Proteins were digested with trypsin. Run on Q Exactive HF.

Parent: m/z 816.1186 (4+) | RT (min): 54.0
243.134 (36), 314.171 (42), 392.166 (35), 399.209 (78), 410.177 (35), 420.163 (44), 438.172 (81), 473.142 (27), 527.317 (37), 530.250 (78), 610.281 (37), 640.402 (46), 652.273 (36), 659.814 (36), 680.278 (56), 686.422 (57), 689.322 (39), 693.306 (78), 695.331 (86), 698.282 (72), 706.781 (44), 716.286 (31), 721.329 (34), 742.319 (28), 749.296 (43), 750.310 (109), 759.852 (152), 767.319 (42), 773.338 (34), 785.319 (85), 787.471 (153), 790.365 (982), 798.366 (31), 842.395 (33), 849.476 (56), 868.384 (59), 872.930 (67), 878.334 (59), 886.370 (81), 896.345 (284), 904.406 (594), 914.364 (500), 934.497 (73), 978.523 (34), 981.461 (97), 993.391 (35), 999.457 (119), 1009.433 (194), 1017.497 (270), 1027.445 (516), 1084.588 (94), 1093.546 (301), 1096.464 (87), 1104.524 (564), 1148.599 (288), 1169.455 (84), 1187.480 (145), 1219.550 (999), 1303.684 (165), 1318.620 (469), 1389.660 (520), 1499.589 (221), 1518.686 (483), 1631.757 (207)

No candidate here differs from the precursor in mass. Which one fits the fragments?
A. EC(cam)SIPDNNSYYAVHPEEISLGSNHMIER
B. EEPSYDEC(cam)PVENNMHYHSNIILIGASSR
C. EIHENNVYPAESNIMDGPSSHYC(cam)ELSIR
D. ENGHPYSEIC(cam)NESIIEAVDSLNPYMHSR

Candidate D: ENGHPYSEIC(cam)NESIIEAVDSLNPYMHSR. Matches (b and y ions) = 0 for A, 0 for B, 3 for C and 22 for D.

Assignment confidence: 99%
Matched peaks: y(3) 399.209, y(4) 530.250, y(5) 693.306, y(6) 790.365, y(7) 904.406, y(8) 1017.497, y(9) 1104.524, y(10) 1219.550, y(10)++ 610.281, y(11) 1318.620, y(11)++ 659.814, y(12) 1389.660, y(12)++ 695.331, y(13) 1518.686, y(13)++ 759.852, y(15)++ 872.930, b(4) 438.172, b(6) 698.282, b(7) 785.319, b(8) 914.364, b(9) 1027.445, b(10) 1187.480, y(6)-NH3 773.338, b(4)-H2O 420.163, b(6)-H2O 680.278, b(8)-H2O 896.345, b(9)-H2O 1009.433, b(10)-H2O 1169.455, b(12)-H2O++ 706.781, b(13)-H2O 1499.589, a(4) 410.177, a(8) 886.370, a(9) 999.457, int EI 243.134, int IEA 314.171, int PYM 392.166, int PYSEIC(cam) 750.310